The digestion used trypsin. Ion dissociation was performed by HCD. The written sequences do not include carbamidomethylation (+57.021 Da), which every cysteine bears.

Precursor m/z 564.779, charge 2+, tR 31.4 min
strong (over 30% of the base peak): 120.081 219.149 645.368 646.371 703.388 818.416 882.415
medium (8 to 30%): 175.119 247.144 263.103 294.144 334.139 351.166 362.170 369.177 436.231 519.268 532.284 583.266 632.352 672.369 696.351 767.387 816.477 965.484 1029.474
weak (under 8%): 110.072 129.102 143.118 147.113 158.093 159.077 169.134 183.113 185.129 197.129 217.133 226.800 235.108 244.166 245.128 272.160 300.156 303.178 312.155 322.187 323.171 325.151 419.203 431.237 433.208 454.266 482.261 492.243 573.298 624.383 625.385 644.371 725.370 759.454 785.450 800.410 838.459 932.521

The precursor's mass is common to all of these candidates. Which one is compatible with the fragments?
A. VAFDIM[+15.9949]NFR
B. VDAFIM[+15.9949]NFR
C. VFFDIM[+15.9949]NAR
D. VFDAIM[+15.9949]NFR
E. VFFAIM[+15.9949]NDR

D - VFDAIM[+15.9949]NFR.

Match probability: 0.99
Peak assignments: y7-CH4SO = 818.416; F immonium = 120.081; a2 = 219.149; y7 = 882.415; y6-CH4SO = 703.388; y6 = 767.387; y4 = 583.266; y8-CH4SO = 965.484; y5-CH4SO = 632.352; y4-CH4SO = 519.268; b3 = 362.170; y1 = 175.119; b2 = 247.144; y5 = 696.351; internal-FDA = 334.139; y8 = 1029.474; internal-FD = 263.103; y3 = 436.231; y2 = 322.187; y3-NH3 = 419.203; y1-NH3 = 158.093; internal-DAI = 300.156; internal-FD-CO = 235.108; b4 = 433.208; internal-AI = 185.129